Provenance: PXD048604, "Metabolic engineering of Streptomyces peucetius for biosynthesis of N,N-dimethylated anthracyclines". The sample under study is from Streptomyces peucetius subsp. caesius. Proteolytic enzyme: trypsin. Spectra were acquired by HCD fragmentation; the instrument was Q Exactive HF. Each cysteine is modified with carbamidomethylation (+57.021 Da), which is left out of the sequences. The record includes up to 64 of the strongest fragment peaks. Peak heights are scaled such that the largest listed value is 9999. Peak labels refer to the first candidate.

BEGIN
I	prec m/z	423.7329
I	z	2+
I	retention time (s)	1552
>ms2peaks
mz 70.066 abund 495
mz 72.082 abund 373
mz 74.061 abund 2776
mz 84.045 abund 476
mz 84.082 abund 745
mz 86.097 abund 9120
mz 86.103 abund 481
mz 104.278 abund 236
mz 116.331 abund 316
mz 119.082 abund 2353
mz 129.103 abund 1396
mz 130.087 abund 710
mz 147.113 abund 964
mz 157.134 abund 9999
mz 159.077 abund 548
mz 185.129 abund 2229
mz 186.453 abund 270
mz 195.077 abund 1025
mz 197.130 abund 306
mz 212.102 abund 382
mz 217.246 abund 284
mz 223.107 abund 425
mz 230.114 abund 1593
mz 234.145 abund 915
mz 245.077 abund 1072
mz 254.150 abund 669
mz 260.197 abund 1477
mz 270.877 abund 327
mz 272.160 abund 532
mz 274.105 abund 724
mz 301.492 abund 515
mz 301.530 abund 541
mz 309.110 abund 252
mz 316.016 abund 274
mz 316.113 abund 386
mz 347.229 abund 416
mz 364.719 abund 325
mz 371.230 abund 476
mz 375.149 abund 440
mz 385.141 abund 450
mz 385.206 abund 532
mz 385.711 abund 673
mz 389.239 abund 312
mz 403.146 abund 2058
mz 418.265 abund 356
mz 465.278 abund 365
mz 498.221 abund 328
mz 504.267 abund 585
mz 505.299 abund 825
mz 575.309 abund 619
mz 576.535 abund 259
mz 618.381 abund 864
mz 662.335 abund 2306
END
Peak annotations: 147.113 -> y1 +K; 260.197 -> y2 +I; 389.239 -> y3 +E; 504.267 -> y4 +D; 575.309 -> y5 +A; 662.335 -> y6 +S; 185.129 -> b2 +AL; 272.160 -> b3 +S; 129.103 -> y1-H2O; 130.087 -> y1-NH3; 371.230 -> y3-H2O; 254.150 -> b3-H2O; 157.134 -> a2; 159.077 -> int SA; 245.077 -> int DE; 274.105 -> int SAD; 316.113 -> int ADE; 403.146 -> int SADE; 84.045 -> E-H2O immonium; 84.082 -> K-NH3 immonium; 86.097 -> L/I immonium
Top hit: ALSADEIK, 99%
Molecular formula: C36H63N9O14
Monoisotopic mass: 845.4494 Da
Error: +2.1 ppm
Share of listed intensity explained: 65%
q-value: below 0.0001
Protein match: Large ribosomal subunit protein uL10 (rplJ, A0ABY6I9W9)
Residues: 114-121
Species: Streptomyces peucetius
Likely co-fragmented peptide: TQLSALSK (2+), giving 230.114 -> b2; 234.145 -> y2; 347.229 -> y3; 418.265 -> y4; 505.299 -> y5; 618.381 -> y6